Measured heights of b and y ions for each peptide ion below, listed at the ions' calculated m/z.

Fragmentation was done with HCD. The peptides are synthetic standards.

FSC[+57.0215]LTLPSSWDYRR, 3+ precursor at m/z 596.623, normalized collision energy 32
• 640.82	100 <y10(2+)>
• 533.76	74 <y8(2+)>
• 777.38	70 <y12(2+)>
• 697.36	69 <y11(2+)>
• 820.90	51 <y13(2+)>
• 590.30	31 <y9(2+)>
• 494.28	15 <y3>
• 235.11	11 <b2>
• 175.12	9 <y1>
• 395.14	7 <b3>
• 1066.51	7 <y8>
• 247.65	4 <y3(2+)>
• 485.23	2 <y7(2+)>
• 609.31	2 <y4>
• 441.71	1 <y6(2+)>
• 969.45	1 <y7>

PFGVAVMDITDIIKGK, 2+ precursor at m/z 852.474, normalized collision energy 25
• 1133.62	100 <y10>
• 401.22	67 <b4>
• 472.26	67 <b5>
• 571.32	67 <b6>
• 1002.58	67 <y9>
• 1232.69	67 <y11>
• 1303.73	67 <y12>
• 730.41	33 <y14(2+)>

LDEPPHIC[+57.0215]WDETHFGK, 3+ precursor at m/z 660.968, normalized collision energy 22
• 812.37	100 <y13(2+)>
• 876.89	64 <y14(2+)>
• 934.41	64 <y15(2+)>
• 229.12	40 <b2>
• 358.16	19 <b3>
• 763.85	11 <y12(2+)>
• 646.79	4 <y10(2+)>
• 715.32	3 <y11(2+)>
• 833.38	3 <y7>
• 1019.46	3 <y8>
• 481.72	2 <b8(2+)>
• 689.33	2 <b6>
• 718.35	2 <y6>
• 204.13	1 <y2>
• 589.31	1 <y5>
• 590.25	1 <y9(2+)>
• 889.39	1 <b14(2+)>
• 1179.49	1 <y9>